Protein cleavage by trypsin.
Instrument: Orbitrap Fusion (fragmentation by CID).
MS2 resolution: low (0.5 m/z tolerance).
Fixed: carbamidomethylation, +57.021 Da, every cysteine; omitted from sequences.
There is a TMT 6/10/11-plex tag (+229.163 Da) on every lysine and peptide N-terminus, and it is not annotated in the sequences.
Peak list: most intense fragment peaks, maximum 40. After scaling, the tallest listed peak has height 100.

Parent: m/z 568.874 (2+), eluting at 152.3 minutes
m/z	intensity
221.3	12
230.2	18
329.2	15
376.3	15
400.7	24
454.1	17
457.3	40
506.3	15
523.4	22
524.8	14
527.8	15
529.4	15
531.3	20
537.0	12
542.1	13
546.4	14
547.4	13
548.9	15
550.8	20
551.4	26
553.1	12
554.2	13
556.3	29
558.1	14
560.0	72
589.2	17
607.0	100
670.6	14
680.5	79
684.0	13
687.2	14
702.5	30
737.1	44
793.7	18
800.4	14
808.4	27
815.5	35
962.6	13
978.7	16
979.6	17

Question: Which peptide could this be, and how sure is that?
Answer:
1. VLFILFR, probable, 95%

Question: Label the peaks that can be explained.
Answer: {"329.2": "b1", "531.3": "y4-17", "560.0": "parent-18^2+", "589.2": "b3", "702.5": "b4", "808.4": "y6", "815.5": "b5", "962.6": "b6"}

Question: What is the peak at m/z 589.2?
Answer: The peak at m/z 589.2 is the ion b3, which here means the first 3 residues (VLF), charge 1+.

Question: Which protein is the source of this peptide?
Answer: WD repeat-containing protein 81 (WDR81, Q562E7), residues 260 to 266.